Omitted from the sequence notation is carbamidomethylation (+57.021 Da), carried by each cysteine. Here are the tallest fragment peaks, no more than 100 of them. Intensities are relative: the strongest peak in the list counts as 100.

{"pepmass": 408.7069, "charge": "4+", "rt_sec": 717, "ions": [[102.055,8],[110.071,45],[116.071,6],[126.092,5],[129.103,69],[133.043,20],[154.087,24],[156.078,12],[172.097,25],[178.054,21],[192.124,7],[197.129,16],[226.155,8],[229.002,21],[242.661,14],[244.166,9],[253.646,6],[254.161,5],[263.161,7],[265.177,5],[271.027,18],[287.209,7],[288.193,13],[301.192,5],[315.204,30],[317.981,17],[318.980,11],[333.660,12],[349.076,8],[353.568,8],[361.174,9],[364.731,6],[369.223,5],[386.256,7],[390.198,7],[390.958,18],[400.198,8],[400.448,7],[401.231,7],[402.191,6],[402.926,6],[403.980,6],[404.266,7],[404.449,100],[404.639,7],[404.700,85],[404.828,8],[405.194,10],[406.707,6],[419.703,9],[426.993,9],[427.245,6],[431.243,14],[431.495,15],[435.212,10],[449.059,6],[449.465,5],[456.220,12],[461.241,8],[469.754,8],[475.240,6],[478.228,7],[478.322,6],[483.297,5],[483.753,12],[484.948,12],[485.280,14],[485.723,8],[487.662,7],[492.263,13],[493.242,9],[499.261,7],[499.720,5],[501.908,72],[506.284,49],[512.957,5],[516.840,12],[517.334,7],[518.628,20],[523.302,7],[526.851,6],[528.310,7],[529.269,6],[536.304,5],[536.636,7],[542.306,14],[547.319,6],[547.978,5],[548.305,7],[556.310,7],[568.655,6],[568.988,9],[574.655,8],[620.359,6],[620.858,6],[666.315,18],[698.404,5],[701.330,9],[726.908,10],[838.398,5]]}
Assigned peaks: 156.078 is y1 +H, 506.284 is y4 +PRP, 253.646 is y4++, 666.315 is y5 +C, 333.660 is y5++, 402.191 is y6++ +H, 435.212 is y10+++, 478.228 is y11+++ +E, 501.908 is y12+++ +A, 483.753 is b8++, 406.707 is b7-NH3++, 475.240 is b8-NH3++, 404.449 is p-NH3++++, 102.055 is Imm-E, 110.071 is Imm-H, 133.043 is Imm-C(cam), 404.700 is p-NH3++++ isotope
Suggested sequence: KAECRAIHCPRPH
Probability correct: 99%
Alternatives: none close
Elemental formula: C67H110N26O18S2
Monoisotopic mass: 1630.7933 Da
Error: +3.2 ppm
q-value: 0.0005
Protein: Complement factor B (CFB, P00751)
Residues: 95-107
Order taken from the database: C4-I7, P10-P12

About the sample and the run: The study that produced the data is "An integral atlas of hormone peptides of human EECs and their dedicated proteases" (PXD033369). The sample under study is from Homo sapiens. Human ileum-derived organoids with doxycycline-inducible NEUROG3 were differentiated into enteroendocrine cells to study prohormone processing. CRISPR-Cas9 knockouts of hormone-processing proteases (PCSK1, PCSK2, PCSK1/PCSK2, CPE, CPB1 and others) were compared with parental and wild-type sibling clones by peptidomics of intracellular lysates and stimulated secretomes, in technical triplicates. Sample conditions: genotype: wild type. Enzyme field: none; sample not digested. These spectra were measured on Orbitrap Exploris 480.